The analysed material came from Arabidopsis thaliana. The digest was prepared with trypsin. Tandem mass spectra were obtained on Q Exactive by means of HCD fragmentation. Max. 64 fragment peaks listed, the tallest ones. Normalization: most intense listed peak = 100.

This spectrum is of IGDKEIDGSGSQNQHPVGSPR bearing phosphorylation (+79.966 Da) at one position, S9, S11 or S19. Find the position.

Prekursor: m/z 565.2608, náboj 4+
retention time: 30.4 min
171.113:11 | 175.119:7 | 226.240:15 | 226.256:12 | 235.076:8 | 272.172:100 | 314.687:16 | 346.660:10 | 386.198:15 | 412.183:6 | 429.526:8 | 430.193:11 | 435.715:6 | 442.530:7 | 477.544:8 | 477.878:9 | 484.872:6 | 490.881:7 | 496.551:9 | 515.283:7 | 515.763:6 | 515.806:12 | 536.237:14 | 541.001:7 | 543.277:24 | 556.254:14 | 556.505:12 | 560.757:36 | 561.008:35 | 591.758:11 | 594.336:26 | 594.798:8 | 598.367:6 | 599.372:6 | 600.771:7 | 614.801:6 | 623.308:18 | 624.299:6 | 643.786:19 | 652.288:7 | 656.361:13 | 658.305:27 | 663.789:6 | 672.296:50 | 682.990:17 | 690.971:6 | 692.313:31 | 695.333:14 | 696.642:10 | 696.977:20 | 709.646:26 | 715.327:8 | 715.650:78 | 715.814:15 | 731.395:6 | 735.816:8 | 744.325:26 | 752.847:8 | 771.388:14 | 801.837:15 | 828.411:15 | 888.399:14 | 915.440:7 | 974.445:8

The modification is located at S19, i.e. IGDKEIDGSGSQNQHPVGS(ph)PR. The site that agrees with y6^2 at 346.660, y9^2 at 536.237 and y6 at 692.313 is S19 and not S11. The evidence from y11^2 at 643.786, y12^2 at 672.296 and y6 at 692.313 fits S19 and not S9.

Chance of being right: 99%
Labelled peaks:
171.113: b2
175.119: y1
272.172: y2
346.660: y6^2
386.198: b7^2
429.526: y11^3
430.193: internal GDKE
477.544: y13^3
477.878: y13^3 isotope
496.551: y14^3
515.283: a5
536.237: y9^2
543.277: b5
560.757: parent-18^4
561.008: parent-17^4
591.758: y10-17^2
594.336: y6-98
594.798: y11-98^2
623.308: y12-98^2
643.786: y11^2
656.361: b6
658.305: y18^3
663.789: y12-17^2
672.296: y12^2
692.313: y6
695.333: y14-98^2
696.642: y19^3
696.977: y19^3 isotope
715.327: b14^2
715.650: y20^3
715.814: y13^2
731.395: y7-98
735.816: y14-17^2
744.325: y14^2
752.847: y15-98^2
771.388: b7
801.837: y15^2
828.411: b8
915.440: b9